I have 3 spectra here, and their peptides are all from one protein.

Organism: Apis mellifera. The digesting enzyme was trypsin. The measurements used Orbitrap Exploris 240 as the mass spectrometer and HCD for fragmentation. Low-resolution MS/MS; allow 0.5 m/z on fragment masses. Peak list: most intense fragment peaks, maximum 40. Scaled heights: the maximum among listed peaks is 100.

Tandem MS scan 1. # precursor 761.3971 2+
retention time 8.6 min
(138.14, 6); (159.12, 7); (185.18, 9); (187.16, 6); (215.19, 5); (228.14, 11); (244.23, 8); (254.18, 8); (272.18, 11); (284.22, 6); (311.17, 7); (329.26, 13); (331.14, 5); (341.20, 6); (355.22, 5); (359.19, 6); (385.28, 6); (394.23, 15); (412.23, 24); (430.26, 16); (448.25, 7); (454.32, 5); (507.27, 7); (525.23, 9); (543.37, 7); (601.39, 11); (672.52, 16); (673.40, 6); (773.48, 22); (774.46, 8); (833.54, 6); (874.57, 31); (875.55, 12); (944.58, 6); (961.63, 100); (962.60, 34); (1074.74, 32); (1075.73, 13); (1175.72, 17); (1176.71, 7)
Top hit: ASSTTISTTASNRPK [99%]
Peak assignments: y2 at 244.23, y5 at 601.39, y6 at 672.52, y7 at 773.48, y8 at 874.57, y9 at 961.63, y10 at 1074.74, y11 at 1175.72, b2 at 159.12, b5 at 448.25, y9-NH3 at 944.58, b3-H2O at 228.14, b4-H2O at 329.26, b5-H2O at 430.26, b6-H2O at 543.37, y6 isotope at 673.40, y7 isotope at 774.46, y8 isotope at 875.55, y9 isotope at 962.60, y10 isotope at 1075.73, y11 isotope at 1176.71

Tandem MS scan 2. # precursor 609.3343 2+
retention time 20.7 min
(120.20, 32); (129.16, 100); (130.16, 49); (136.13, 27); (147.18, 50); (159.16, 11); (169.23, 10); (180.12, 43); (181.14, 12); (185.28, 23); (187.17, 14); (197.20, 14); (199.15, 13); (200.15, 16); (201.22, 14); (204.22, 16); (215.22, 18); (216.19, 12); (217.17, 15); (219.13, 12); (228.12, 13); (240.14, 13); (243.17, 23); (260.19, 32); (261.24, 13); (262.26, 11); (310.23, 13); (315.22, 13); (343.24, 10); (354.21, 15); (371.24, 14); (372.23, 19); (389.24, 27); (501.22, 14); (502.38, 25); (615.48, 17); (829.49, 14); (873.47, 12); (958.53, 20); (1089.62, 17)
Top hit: KSEIEELEIK [99%]
Peak assignments: y1 at 147.18, y2 at 260.19, y3 at 389.24, y4 at 502.38, y7 at 873.47, y9 at 1089.62, b2 at 216.19, b7 at 829.49, b8 at 958.53, y1-H2O at 129.16, y2-NH3 at 243.17, y3-H2O at 371.24, y3-NH3 at 372.23, b2-NH3 at 199.15

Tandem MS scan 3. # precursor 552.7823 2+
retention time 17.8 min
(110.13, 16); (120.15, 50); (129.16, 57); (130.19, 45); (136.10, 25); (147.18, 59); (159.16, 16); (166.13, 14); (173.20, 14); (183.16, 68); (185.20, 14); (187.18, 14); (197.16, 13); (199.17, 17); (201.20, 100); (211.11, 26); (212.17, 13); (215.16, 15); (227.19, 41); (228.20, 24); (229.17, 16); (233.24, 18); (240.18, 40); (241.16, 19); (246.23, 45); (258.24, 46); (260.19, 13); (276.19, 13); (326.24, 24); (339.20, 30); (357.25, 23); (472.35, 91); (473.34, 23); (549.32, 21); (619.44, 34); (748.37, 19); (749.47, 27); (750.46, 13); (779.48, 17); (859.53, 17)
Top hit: EVQEFPEVK [99%]
Peak assignments: y1 at 147.18, y2 at 246.23, y4 at 472.35, y5 at 619.44, y6 at 748.37, b3 at 357.25, y1-H2O at 129.16, b2-H2O at 211.11, b3-H2O at 339.20, a2 at 201.20, b7 or y7-NH3 at 859.53, F immonium at 120.15, y4 isotope at 473.34

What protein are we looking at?
Titin (LOC724192, A0A7M7FXL2).